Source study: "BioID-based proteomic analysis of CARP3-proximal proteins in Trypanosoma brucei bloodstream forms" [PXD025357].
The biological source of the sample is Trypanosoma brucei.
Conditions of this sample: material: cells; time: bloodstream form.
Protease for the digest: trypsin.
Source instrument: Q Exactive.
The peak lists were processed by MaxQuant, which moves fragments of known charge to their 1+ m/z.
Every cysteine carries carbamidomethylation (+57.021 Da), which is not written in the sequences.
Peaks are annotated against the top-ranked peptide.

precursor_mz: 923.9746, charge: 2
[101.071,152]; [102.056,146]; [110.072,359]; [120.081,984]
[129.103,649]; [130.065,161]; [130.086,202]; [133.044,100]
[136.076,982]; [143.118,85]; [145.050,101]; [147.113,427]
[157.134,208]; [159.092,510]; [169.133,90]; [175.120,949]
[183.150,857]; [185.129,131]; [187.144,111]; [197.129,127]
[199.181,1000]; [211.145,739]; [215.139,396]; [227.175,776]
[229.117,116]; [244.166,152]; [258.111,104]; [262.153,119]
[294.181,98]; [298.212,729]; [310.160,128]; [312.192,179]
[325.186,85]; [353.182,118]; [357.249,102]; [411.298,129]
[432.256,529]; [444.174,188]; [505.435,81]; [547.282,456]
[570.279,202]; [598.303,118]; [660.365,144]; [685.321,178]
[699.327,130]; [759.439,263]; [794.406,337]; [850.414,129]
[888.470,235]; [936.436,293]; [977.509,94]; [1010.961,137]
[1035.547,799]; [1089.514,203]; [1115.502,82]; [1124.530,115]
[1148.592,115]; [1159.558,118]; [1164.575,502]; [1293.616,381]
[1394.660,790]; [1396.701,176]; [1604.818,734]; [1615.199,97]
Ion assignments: a(1) = 102.056 | imm. F = 120.081 | y(1) = 175.120 | a(2) = 215.139 | a(3) = 312.192 | y(4) = 432.256 | y(5) = 547.282 | int. PLTEE = 570.279 | y(6) = 660.365 | y(7) = 759.439 | b(7)-H2O = 794.406 | y(8) = 888.470 | y(9) = 1035.547 | y(10) = 1164.575 | y(11) = 1293.616 | y(12) = 1394.660 | y(14) = 1604.818
Suggested sequence: ELPLTEEFEVIDTGVR
Estimated probability: 99%
Alternatives: n/a
Modifications: none
Theoretical neutral mass: 1845.9360 Da
Mass error: -0.7 ppm
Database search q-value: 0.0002
Protein's organism: Trypanosoma brucei
Observed mass: 1845.935 Da